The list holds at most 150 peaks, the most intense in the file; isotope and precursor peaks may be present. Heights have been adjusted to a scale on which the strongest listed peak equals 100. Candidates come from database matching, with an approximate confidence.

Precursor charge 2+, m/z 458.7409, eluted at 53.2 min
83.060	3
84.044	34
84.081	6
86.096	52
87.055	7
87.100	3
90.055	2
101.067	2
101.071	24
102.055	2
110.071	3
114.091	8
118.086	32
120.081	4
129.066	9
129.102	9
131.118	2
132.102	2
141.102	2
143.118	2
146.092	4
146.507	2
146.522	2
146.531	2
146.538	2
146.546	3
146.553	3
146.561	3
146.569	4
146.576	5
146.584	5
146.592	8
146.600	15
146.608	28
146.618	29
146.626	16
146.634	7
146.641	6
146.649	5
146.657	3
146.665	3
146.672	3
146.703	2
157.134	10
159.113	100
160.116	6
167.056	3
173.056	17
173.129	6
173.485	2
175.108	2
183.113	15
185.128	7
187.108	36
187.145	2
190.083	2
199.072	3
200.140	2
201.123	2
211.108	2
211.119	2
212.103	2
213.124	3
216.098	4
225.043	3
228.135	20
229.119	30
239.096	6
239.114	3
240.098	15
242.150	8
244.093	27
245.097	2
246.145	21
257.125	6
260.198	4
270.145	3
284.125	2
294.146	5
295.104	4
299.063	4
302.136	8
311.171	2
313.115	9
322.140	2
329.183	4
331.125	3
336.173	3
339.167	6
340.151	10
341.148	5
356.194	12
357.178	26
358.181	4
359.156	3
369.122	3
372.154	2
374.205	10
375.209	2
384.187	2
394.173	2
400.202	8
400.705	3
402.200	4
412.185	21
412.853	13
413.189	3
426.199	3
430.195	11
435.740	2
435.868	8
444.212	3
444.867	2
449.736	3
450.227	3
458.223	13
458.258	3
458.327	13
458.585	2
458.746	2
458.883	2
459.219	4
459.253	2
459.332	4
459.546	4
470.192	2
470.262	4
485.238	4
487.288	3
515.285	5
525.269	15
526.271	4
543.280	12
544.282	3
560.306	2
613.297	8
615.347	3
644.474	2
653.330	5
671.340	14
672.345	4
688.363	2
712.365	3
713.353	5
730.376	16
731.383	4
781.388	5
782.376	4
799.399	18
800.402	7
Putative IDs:
1. SVDGAIQQV	secure, 99%
Precursor error: +1.2 ppm; Backbone bonds with an ion: 7 of 8; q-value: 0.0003; Source protein: GA-binding protein subunit beta-1 (GABPB1, Q06547); Observed mass: 915.467 Da
Assignments:
84.044,Imm-Q-NH3
86.096,Imm-L/I
87.100,Imm-L/I+i
101.071,Imm-Q
118.086,y1
129.066,GA internal
157.134,AI-CO internal
159.113,a2
160.116,a2+i
173.056,DG internal
185.128,AI internal
187.108,b2
228.135,y2-H2O
229.119,y2-NH3
242.150,IQ internal
244.093,DGA internal
245.097,DGA internal+i
246.145,y2
257.125,QQ internal
284.125,b3-H2O
302.136,b3
341.148,b4-H2O
356.194,y3-H2O
357.178,y3-NH3
358.181,y3-NH3+i
359.156,b4
374.205,y3
375.209,y3+i
402.200,a5
412.185,b5-H2O
413.189,b5-H2O+i
430.195,b5
449.736,precursor-H2O(2+)
450.227,precursor-NH3(2+)
470.262,y4-NH3
487.288,y4
515.285,a6
525.269,b6-H2O
526.271,b6-H2O+i
543.280,b6
544.282,b6+i
615.347,y6
653.330,b7-H2O
671.340,b7
672.345,b7+i
712.365,y7-H2O
713.353,y7-NH3
730.376,y7
731.383,y7+i
781.388,b8-H2O
782.376,b8-NH3
799.399,b8
800.402,b8+i

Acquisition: The sample analysed here came from Homo sapiens. The sample: run type: fraction series; strain: SK-N-MC expressing HLA-A*02:01; material: cells; health: Ewing sarcoma; treatment: interferon gamma; dose: 100 IU/mL; time: 24 h; extract: HLA class I peptides (bb7.2 immunoprecipitation); fraction: 4. These peptides were analyzed without prior protease digestion. Instrument used: Orbitrap Fusion. Fragmentation used: HCD.